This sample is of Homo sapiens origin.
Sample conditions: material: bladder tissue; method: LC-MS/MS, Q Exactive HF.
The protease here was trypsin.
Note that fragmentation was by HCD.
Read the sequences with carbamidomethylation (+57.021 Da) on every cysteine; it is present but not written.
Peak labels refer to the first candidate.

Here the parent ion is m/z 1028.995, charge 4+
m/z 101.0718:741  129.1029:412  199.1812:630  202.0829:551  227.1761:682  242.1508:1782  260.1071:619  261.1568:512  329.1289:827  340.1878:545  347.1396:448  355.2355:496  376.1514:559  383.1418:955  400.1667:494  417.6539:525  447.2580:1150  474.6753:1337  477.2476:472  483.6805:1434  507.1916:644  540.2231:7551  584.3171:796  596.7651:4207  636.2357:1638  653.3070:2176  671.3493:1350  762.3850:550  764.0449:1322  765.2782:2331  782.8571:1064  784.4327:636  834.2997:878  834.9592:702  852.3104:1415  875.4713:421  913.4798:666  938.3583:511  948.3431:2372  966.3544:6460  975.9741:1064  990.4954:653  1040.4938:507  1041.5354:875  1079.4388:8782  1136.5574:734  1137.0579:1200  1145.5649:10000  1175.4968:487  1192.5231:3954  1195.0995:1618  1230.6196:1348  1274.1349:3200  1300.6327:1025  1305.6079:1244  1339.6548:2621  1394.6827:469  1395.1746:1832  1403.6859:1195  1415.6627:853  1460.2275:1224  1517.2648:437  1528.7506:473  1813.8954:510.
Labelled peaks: [(101.0718, "immonium Q"), (129.1029, "y1-H2O"), (261.1568, "y2"), (329.1289, "internal QMS-H2O"), (340.1878, "internal PLE"), (347.1396, "internal QMS"), (355.2355, "internal LIQ"), (447.2580, "y4"), (477.2476, "internal PLEH"), (584.3171, "y5"), (671.3493, "y6"), (764.0449, "y20^3"), (784.4327, "y7"), (913.4798, "y8"), (975.9741, "y17^2"), (1040.4938, "y18^2"), (1041.5354, "y9"), (1136.5574, "y20-H2O^2"), (1137.0579, "y20-NH3^2"), (1145.5649, "y20^2"), (1195.0995, "y21^2"), (1230.6196, "y22^2"), (1274.1349, "y23^2"), (1300.6327, "y11"), (1339.6548, "y24^2"), (1394.6827, "y25-H2O^2"), (1395.1746, "y25-NH3^2"), (1403.6859, "y25^2"), (1415.6627, "y12"), (1460.2275, "y26^2"), (1528.7506, "y13"), (1813.8954, "y16")]
ID: [+42.0106]-YGDMEESNLLIQMSAVPLEHGEVIDCVQELSHSVNK
Confidence: 0.90
Modifications: acetylation on the N-terminus; Share of listed intensity explained: 41%; Backbone bonds with an ion: 20 of 35; Neutral mass: 4111.951 Da